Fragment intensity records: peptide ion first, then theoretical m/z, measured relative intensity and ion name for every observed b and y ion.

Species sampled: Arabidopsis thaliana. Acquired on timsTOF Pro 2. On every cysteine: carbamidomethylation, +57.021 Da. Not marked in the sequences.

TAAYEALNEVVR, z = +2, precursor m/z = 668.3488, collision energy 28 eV
BEGIN PEAKS
(502.298 94) <y4>
(536.235 100) <b5>
(607.272 84) <b6>
(616.341 61) <y5>
(720.356 88) <b7>
(729.425 62) <y6>
(800.462 35) <y7>
(929.505 41) <y8>
(1163.605 63) <y10>
END PEAKS

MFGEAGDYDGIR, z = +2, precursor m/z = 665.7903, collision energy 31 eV
BEGIN PEAKS
(279.116 81) <b2>
(336.138 67) <b3>
(345.224 80) <y3>
(536.217 83) <b5>
(623.315 95) <y5>
(708.266 97) <b7>
(738.342 52) <y6>
(795.363 100) <y7>
(866.400 70) <y8>
(995.443 63) <y9>
(1052.464 75) <y10>
(1199.533 9) <y11>
END PEAKS

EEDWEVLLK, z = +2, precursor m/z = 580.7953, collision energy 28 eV
BEGIN PEAKS
(373.281 100) <y3>
(472.349 52) <y4>
(601.392 44) <y5>
(787.471 68) <y6>
(902.498 34) <y7>
(1014.478 30) <b8>
END PEAKS